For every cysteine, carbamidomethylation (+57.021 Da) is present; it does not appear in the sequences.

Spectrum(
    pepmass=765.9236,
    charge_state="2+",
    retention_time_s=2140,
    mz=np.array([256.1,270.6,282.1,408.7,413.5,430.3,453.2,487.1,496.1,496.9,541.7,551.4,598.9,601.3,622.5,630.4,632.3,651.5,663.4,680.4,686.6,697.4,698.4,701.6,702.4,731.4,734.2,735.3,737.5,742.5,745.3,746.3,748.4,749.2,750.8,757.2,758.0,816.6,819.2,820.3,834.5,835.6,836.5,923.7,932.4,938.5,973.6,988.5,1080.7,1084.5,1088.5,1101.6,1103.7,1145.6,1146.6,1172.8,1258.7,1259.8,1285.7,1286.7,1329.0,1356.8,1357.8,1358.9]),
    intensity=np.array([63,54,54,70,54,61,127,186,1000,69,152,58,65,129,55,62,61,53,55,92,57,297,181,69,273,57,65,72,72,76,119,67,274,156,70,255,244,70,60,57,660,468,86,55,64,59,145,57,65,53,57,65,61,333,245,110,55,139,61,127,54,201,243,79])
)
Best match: AALLGDRPGSYAIAR
How sure: very high
Modified residues: none
Chemical formula: C67H111N21O20
Theoretical neutral mass: 1529.8314 Da
Matched intensity: 48%
Backbone bonds with an ion: 10 of 14
Source protein: Large ribosomal subunit protein uL22 (rplV, U1G9Q9)
Position in protein: 12-26
Organism: Cutibacterium granulosum
Observed mass: 1529.833 Da
Order taken from the database: A1-L3, L4-D6
Labelled peaks: [(430.3, "y4"), (680.4, "y6"), (737.5, "y7"), (834.5, "y8"), (496.1, "y9++"), (256.1, "b3"), (697.4, "b7"), (938.5, "b10"), (1101.6, "b11"), (1172.8, "b12"), (1285.7, "b13"), (1356.8, "b14"), (663.4, "y6-NH3"), (816.6, "y8-H2O"), (973.6, "y9-NH3"), (487.1, "y9-H2O++"), (1145.6, "y11-NH3"), (1258.7, "y12-NH3"), (1084.5, "b11-NH3"), (757.2, "parent-H2O++"), (1146.6, "y11-NH3 13C")]

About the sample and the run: Sample species: Cutibacterium granulosum DSM 20700. enzyme=trypsin. For these measurements the instrument was Orbitrap Fusion Lumos and fragmentation was done by CID. MS2 resolution: low (0.5 m/z tolerance).